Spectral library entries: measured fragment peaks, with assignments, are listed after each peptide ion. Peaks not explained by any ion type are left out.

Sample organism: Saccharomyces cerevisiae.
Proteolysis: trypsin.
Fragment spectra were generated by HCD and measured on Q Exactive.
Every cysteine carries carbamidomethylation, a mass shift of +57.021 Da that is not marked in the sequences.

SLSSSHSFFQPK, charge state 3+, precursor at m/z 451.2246
120.080	139	immonium F
129.102	170	y1-18
130.086	60	y1-17
147.112	103	y1
173.128	999	a2
201.122	96	b2
225.097	87	int SH
226.154	96	y2-18
244.164	374	y2
354.211	39	y3-18
355.196	67	y3-17
399.159	46	int SSSH
445.726	58	y7^2
576.273	92	y10^2
666.358	62	y5
736.359	40	y6-17
753.389	158	y6
Posterior probability: 99%